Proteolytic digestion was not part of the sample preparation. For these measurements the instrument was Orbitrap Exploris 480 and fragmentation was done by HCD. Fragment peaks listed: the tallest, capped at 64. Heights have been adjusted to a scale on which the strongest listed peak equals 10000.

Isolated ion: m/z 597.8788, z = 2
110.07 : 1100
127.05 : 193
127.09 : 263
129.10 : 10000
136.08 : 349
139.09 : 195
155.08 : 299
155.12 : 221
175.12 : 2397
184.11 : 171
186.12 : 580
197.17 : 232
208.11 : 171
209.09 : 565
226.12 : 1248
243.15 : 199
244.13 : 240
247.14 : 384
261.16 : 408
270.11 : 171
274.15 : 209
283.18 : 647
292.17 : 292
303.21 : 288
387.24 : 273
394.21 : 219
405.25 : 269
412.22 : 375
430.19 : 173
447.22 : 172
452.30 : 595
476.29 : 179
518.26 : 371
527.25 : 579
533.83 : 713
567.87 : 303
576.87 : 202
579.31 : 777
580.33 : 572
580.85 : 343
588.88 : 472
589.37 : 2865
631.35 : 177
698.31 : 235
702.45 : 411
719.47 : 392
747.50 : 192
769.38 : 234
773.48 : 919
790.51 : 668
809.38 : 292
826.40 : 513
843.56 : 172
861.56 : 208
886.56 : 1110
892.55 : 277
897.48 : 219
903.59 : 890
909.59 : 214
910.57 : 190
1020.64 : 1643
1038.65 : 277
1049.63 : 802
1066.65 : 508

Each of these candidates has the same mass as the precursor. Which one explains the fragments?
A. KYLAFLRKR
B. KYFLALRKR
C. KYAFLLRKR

A, i.e. KYLAFLRKR. Counting the matched b and y ions gives 13 for A, 9 for B and 9 for C.

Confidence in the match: almost certain, 99%
Interpreted peaks:
ion	m/z
y_1	175.12
y_2	303.21
y_5	719.47
y_6	790.51
y_7	903.59
y_7^2+	452.30
y_8	1066.65
y_8^2+	533.83
b_2	292.17
b_3	405.25
b_4	476.29
b_7	892.55
b_8	1020.64
y_5-NH3	702.45
y_6-NH3	773.48
y_7-NH3	886.56
y_8-NH3	1049.63
b_2-H2O	274.15
b_3-H2O	387.24
precursor-H2O^2+	588.88
precursor-NH3^2+	589.37
Imm-Y	136.08